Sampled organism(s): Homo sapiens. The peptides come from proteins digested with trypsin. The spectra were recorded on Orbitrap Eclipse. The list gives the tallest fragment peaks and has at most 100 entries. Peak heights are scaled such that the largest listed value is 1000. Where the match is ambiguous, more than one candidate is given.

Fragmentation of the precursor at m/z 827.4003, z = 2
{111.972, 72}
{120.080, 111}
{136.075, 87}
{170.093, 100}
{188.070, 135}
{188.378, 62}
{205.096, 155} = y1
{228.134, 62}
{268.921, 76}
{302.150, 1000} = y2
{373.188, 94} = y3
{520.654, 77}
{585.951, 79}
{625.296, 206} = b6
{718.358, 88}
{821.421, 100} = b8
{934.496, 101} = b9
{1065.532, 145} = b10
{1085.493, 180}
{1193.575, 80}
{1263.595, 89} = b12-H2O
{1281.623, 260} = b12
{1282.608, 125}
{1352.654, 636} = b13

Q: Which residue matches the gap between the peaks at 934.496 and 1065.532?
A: It works out to 131.036, which fits methionine (M) (residue mass 131.040).

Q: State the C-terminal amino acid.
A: Tryptophan, symbol W.

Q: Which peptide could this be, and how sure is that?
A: SEASLHPVLMSEAPW
Conf.: near certain, 99%

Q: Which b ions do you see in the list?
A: b6, b8, b9, b10, b12 and b13.

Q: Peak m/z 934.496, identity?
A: The ion at m/z 934.496 is b9, corresponding to the first 9 residues (SEASLHPVL), charge 1+.